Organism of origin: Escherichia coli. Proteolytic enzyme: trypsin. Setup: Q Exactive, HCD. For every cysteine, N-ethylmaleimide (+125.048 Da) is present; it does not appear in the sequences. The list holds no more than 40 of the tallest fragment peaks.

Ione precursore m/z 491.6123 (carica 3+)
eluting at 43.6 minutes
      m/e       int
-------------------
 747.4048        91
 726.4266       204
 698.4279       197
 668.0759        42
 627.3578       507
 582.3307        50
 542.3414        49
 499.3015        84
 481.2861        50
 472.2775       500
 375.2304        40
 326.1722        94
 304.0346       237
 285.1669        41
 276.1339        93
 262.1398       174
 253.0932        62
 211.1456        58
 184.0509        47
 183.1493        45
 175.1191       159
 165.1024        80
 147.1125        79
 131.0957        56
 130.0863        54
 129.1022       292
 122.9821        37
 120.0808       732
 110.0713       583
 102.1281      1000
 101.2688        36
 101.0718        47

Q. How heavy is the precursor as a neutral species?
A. The calculation (m/z − 1.00728) × 3 returns 1471.815 Da.

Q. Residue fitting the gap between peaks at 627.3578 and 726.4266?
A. They sit 99.0688 apart, and that matches valine (V) (residue mass 99.0684).

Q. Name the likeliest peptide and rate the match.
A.
#1 RQLTAGVFQPLDK, 99%

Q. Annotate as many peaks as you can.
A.
ion	m/z
immonium F	120.0808
b6	627.3578
y4	472.2775
y1-H2O	129.1022
b7	726.4266
a7	698.4279
y2	262.1398
internal-PLD	326.1722
internal-FQ	276.1339
y6	747.4048
b4	499.3015
y1	147.1125
internal-PL	211.1456
y1-NH3	130.0863
y5-H2O	582.3307
b4-H2O	481.2861
immonium Q	101.0718
internal-PL-CO	183.1493
b2	285.1669

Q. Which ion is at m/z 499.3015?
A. The identity of the m/z 499.3015 peak is b4: the first 4 residues (RQLT), charge 1+.

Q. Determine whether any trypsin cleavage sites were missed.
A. Missed cleavages: 1; C-terminal to R1.